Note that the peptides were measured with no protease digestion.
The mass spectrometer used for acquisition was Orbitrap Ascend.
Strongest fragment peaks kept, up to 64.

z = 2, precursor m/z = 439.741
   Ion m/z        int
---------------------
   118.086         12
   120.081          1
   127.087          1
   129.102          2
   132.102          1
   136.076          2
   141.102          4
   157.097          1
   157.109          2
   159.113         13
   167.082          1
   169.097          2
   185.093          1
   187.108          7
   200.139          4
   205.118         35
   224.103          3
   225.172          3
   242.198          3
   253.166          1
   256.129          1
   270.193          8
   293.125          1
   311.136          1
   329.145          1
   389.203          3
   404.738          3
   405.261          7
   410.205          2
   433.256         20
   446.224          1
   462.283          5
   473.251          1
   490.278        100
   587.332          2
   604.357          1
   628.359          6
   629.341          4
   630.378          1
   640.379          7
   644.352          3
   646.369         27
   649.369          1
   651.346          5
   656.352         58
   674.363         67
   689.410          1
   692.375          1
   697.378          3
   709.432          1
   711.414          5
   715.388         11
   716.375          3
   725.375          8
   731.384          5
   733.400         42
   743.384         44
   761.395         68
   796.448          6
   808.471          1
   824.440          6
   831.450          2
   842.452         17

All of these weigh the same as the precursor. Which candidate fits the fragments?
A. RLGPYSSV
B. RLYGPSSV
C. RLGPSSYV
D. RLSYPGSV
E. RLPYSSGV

RLYGPSSV (B).

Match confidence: 99%
Peaks accounted for: y1 118.086, immonium Y 136.076, internal PS-CO 157.097, internal PS-H2O 167.082, internal PS 185.093, y2-H2O 187.108, y2 205.118, a2 242.198, b2-NH3 253.166, b2 270.193, internal GPSS 329.145, y4 389.203, a3 405.261, b3 433.256, y5 446.224, a4 462.283, b4-NH3 473.251, b4 490.278, b5 587.332, a6 646.369, b6-H2O 656.352, b6 674.363, a7 733.400, b7-H2O 743.384, b7 761.395